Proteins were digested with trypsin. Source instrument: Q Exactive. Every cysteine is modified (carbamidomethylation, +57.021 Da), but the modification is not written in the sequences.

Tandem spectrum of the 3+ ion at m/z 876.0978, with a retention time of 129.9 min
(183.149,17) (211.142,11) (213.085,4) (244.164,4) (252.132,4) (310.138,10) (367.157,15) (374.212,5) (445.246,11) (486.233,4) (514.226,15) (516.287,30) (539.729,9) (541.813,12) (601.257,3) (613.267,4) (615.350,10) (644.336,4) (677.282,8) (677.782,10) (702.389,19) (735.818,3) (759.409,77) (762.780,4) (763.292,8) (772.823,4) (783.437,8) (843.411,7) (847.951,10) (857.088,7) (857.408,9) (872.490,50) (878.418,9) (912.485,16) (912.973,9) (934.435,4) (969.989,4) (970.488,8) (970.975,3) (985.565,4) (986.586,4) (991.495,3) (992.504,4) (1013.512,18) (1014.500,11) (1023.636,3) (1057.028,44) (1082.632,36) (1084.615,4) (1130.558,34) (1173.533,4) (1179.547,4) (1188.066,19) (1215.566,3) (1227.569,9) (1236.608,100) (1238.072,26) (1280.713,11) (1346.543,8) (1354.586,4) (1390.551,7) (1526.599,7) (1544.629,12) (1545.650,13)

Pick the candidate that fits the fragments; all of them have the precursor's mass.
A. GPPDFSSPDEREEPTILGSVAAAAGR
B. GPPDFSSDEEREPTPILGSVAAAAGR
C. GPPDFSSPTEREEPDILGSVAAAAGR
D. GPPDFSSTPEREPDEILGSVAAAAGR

Option B, GPPDFSSDEEREPTPILGSVAAAAGR.

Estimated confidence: 99%
Ion assignments: {"1236.61": "y24++", "759.41": "y9", "872.49": "y10", "1057.03": "y21++", "1082.63": "y12", "1130.56": "y22++", "516.29": "y6", "1188.07": "y23++", "702.39": "y8", "1013.51": "y20++", "183.15": "internal PI-CO", "912.49": "y18++", "514.23": "b5", "367.16": "b4", "541.81": "y12++", "1544.63": "b14", "211.14": "internal PI", "445.25": "y5", "1280.71": "y14", "310.14": "internal PPD", "615.35": "y7", "847.95": "y17++", "1227.57": "y24-H2O++", "783.44": "y16++", "970.49": "y19++ isotope", "1346.54": "b12", "857.09": "y25+++", "374.21": "y4", "252.13": "b3", "486.23": "a5", "985.57": "y11", "213.09": "internal PD", "934.44": "b17++", "772.82": "b14++", "1179.55": "y23-NH3++", "969.99": "y19++", "601.26": "b6"}